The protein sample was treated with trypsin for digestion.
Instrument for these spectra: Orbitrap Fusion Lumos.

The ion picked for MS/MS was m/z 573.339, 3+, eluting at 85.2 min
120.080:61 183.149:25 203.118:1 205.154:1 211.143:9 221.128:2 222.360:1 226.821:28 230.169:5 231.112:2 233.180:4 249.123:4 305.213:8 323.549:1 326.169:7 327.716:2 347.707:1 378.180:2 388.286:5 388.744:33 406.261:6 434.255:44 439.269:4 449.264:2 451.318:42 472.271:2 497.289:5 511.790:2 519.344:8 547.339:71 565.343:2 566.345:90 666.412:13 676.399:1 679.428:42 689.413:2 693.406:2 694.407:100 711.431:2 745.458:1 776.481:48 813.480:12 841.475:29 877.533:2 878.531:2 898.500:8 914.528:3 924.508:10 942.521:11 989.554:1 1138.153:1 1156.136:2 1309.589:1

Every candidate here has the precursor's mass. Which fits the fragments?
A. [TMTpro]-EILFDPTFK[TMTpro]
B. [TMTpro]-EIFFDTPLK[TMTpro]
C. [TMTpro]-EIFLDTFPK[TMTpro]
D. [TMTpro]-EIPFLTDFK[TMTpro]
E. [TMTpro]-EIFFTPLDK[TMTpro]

It is E, [TMTpro]-EIFFTPLDK[TMTpro]. For the b and y ions, the match counts are 3 for A, 7 for B, 4 for C, 3 for D and 12 for E.

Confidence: 0.99
What each peak is:
120.080,immonium F
183.149,int PL-CO
211.143,int PL
221.128,int FT-CO
231.112,int FT-H2O
249.123,int FT
305.213,tag ion
326.169,int PLD
388.744,y4(2+)
406.261,a1
434.255,b1
439.269,y5(2+)
451.318,y1
519.344,a2
547.339,b2
566.345,y2
666.412,a3
676.399,b3-H2O
679.428,y3
694.407,b3
776.481,y4
813.480,a4
841.475,b4
877.533,y5
878.531,y5 M+1
914.528,a5
924.508,b5-H2O
942.521,b5